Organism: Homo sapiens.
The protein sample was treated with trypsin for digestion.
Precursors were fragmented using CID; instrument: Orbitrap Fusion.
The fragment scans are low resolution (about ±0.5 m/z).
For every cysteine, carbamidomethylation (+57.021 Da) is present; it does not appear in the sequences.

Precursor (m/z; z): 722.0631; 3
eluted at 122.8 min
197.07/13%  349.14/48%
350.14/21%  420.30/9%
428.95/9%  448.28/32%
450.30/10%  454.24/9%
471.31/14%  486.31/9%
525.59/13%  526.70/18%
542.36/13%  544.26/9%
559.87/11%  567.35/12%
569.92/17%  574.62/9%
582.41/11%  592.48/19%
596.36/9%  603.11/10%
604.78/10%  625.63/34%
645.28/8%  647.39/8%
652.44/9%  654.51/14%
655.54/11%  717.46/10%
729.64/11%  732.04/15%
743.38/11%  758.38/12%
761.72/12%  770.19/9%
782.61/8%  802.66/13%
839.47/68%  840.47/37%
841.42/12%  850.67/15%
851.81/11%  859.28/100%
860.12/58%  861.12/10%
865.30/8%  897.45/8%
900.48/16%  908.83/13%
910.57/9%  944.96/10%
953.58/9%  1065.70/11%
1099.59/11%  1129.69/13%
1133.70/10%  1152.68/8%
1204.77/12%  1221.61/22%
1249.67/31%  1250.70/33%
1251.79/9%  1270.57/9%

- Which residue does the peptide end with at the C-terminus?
  Q, glutamine.

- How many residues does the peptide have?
  Number of residues: 21.

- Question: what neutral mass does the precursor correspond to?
  The value is 2163.167 Da, the product of (m/z − 1.00728) and 3.

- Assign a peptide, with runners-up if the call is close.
  GYQVPVLGTPSLLGQSLLHGQ
Reliability: confident
Could also be: none

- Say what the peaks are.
  349.14 (b3), 420.30 (a4 or y8++), 448.28 (b4), 454.24 (y4), 567.35 (y5), 625.63 (y12++), 654.51 (y6 or b13-H2O++), 839.47 (y8), 840.47 (y8 M+1), 859.28 (y17++), 908.83 (y18++), 1065.70 (y10), 1099.59 (b11), 1152.68 (y11), 1249.67 (y12)

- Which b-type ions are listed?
  b3, b4 and b11.

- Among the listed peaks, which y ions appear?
  y4, y5, y8, y10, y11, y12, y17 and y18.

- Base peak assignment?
  That peak, m/z 859.28, is y17++: the last 17 residues (PVLGTPSLLGQSLLHGQ), charge 2+.

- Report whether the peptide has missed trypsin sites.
  Zero.